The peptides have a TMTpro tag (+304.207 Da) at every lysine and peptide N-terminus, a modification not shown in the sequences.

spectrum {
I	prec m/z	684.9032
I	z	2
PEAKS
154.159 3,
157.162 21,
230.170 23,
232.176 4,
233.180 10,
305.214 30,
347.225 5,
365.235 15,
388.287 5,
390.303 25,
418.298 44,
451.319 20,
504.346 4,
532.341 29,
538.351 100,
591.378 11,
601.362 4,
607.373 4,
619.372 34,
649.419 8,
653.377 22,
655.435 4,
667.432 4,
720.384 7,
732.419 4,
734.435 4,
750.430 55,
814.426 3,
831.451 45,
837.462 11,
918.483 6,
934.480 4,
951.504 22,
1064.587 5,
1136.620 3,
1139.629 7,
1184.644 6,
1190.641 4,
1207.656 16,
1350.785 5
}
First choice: INSPN[Deamidated]SK, very strong
Mods: deamidation on N5 | Theoretical neutral mass: 1367.7906 Da | Intensity explained: 74% | Bond coverage: 6 of 6 | Taxon: Mus musculus
Identified fragments:
451.319 → y1
538.351 → y2
653.377 → y3
750.430 → y4
837.462 → y5
951.504 → y6
418.298 → b1
532.341 → b2
619.372 → b3
831.451 → b5
918.483 → b6
732.419 → y4-H2O
934.480 → y6-NH3
601.362 → b3-H2O
814.426 → b5-NH3
390.303 → a1
504.346 → a2
591.378 → a3
305.214 → cleaved tag

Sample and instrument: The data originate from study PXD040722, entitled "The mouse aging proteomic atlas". Source organism: Mus musculus. Sample conditions: strain: C57BL/6J; genotype: wild type; mixed in run: ages 6, 15, 24 and 30 months. Digestion: trypsin. Note that the instrument was Orbitrap Fusion Lumos.